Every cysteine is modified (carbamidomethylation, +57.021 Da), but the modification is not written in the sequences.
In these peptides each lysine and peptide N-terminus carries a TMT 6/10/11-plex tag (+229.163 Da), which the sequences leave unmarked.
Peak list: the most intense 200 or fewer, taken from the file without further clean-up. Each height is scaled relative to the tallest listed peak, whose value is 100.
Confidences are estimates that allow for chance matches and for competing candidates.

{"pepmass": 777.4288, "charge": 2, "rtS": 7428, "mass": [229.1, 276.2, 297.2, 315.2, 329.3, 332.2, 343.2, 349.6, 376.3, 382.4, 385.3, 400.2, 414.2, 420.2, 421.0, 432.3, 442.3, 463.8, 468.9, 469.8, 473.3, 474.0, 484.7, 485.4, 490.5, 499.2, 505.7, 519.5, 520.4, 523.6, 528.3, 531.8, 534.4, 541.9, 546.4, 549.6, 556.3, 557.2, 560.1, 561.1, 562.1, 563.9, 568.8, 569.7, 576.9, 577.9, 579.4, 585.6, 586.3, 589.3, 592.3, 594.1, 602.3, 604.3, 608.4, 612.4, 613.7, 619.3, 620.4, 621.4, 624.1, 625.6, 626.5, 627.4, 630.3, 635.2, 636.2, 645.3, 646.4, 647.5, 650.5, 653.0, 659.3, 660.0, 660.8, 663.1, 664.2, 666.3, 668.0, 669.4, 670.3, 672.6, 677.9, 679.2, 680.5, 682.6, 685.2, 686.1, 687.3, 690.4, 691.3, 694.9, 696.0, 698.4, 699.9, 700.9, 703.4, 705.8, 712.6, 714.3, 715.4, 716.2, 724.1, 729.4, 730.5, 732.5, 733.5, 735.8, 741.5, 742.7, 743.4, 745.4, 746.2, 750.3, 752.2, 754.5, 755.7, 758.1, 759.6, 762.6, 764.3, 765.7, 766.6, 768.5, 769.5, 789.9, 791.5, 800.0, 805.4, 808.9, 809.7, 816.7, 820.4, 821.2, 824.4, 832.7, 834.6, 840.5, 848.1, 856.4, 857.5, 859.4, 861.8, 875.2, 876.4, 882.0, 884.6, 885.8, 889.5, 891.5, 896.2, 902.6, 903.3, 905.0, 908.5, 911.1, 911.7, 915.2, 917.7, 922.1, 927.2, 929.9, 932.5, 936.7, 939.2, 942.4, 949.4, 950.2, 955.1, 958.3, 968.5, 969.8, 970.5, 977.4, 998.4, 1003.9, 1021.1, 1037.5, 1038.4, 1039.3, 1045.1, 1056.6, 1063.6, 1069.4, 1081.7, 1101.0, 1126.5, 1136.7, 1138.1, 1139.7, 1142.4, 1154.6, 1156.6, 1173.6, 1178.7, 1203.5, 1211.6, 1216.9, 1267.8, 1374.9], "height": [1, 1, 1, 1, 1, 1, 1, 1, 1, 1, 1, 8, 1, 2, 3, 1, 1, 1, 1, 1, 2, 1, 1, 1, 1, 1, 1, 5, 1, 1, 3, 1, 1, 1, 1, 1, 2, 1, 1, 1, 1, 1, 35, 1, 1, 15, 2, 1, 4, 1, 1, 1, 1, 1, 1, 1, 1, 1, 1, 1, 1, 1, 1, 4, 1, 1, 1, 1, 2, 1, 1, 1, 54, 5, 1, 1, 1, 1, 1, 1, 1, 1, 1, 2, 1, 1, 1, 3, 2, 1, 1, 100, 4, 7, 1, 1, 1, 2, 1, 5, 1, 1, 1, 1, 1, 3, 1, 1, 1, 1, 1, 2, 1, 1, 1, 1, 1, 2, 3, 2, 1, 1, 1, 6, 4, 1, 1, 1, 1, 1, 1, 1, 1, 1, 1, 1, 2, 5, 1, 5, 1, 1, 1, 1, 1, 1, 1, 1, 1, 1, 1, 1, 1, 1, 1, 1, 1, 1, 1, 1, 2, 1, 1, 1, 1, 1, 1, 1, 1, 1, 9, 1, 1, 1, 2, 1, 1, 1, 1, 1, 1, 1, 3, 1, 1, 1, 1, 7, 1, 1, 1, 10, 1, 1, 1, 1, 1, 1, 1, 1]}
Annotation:
b11 1154.6
b9 968.5
y3 400.2
b11-H2O 1136.7
b6 698.4
y6 714.3
b8 840.5
y8 856.4
y5 586.3
b7 769.5
b5 627.4
a4 528.3
b4 556.3
y6 iso1 715.4
y8 iso1 857.5
b4 iso1 557.2
Best candidate: LAAAAAAAQSVYAF
Reliability: 99%
Lower-ranked matches: none
Modifications: only the fixed ones | Molecular formula: C69[13C]4H113N16[15N]O20 | Calculated mass: 1552.8452 Da | Matched intensity: 17% | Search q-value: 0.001 | Source protein: Glutathione peroxidase 1 (GPX1, P07203) | Organism: Homo sapiens | Termini: one end was not made by the enzyme | Residues whose order the peaks leave open: L1-A4, S10-V11, Y12-F14

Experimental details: organism=Homo sapiens. Conditions of this sample: fraction: 2. The protease here was trypsin. Instrument: Orbitrap Fusion Lumos (fragmentation by CID). MS2 resolution: low (0.5 m/z tolerance).